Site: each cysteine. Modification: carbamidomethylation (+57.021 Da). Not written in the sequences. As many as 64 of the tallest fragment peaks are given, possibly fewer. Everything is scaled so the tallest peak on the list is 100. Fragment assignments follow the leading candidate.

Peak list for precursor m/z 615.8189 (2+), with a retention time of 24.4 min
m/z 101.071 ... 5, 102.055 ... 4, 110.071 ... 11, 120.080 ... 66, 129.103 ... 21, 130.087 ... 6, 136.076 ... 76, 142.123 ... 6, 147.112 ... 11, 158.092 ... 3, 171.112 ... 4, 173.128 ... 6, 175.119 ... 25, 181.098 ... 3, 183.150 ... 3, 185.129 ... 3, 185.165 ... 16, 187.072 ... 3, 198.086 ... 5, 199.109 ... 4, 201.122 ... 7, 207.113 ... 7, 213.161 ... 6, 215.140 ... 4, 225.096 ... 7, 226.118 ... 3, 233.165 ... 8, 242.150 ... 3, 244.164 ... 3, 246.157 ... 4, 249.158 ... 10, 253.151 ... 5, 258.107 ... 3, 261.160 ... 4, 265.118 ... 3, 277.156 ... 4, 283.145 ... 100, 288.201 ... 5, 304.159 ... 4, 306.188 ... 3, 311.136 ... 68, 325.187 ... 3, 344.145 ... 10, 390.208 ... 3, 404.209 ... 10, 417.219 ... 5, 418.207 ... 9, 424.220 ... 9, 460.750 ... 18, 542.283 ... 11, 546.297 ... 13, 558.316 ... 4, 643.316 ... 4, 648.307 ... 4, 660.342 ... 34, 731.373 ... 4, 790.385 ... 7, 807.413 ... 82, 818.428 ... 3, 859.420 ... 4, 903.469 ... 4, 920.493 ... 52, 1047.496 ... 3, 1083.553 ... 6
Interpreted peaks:
y1: 175.119
y2: 304.159
y3: 418.207
y4: 546.297
y5: 660.342
y6: 807.413
y6^2: 404.209
y7: 920.493
y7^2: 460.750
y8: 1083.553
y8^2: 542.283
b2: 311.136
b3: 424.220
y1-NH3: 158.092
y5-NH3: 643.316
y6-NH3: 790.385
y7-NH3: 903.469
a2: 283.145
int IF-CO: 233.165
int YI-CO: 249.158
int IF: 261.160
int YI: 277.156
immonium E: 102.055
immonium F: 120.080
immonium Y: 136.076
Leading candidate: FYIFNKNER
Estimated probability: 99%
Modified residues: none | Formula: C58H83N15O15 | Calculated monoisotopic mass: 1229.6193 Da | Error: +3.2 ppm | Share of listed intensity explained: 75% | Backbone bonds with an ion: 8 of 8 | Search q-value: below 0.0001 | From protein: MATH domain-containing protein (At3g20370, A0A384KW99) | Order taken from the database: none

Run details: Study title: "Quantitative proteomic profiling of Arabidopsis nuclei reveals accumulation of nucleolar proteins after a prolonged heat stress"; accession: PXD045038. Origin (species): Arabidopsis thaliana. Sample details: strain: Col-0; material: seedling nuclei; time: 15-day-old seedlings; medium: MS medium with 1% sucrose; extract: nuclear protein extract. Digestion enzyme: trypsin. Spectra were acquired on Q Exactive Plus.